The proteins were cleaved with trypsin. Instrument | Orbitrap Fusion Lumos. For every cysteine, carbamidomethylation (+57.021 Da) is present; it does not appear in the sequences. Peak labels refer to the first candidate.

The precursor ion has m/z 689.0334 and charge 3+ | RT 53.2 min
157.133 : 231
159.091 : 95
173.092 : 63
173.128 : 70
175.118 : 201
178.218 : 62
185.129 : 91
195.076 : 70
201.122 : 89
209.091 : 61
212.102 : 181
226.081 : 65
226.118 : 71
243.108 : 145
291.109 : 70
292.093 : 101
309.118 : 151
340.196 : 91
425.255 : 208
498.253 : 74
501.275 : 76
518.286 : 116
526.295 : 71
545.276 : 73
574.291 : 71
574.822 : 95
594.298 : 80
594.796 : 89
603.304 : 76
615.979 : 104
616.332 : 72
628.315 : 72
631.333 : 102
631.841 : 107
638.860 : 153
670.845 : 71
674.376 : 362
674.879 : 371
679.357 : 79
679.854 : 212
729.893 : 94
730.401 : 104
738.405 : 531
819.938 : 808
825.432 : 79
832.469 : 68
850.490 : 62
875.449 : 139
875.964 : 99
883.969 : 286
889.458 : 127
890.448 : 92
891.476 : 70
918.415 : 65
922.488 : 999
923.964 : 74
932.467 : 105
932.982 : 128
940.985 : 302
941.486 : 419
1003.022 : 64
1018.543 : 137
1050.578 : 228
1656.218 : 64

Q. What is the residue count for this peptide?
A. 19 residues.

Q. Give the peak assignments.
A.
ion	m/z
a2	157.133
y1	175.118
b2	185.129
int(NQ)	243.108
y8++	425.255
y10++	518.286
y11++	574.822
y12++	638.860
y13++	674.376
y13++ isotope	674.879
y14-NH3++	729.893
y14-NH3++ isotope	730.401
y14++	738.405
y15++	819.938
y8-NH3	832.469
y16-NH3++	875.449
y16++	883.969
y17-NH3++	932.467
y17++	940.985
y17++ isotope	941.486
y10-NH3	1018.543

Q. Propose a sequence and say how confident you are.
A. ALNQYQAQLGEPRPGLGPR
Confidence: 99%

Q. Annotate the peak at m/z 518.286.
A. mz=518.286; ion=y10++; description=the last 10 residues (GEPRPGLGPR), charge 2+

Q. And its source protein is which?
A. Prolyl 3-hydroxylase 3 (P3H3, Q8IVL6), residues 355 to 373.

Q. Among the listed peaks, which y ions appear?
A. y1, y8, y10, y11, y12, y13, y14, y15, y16 and y17.

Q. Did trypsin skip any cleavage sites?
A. There are none.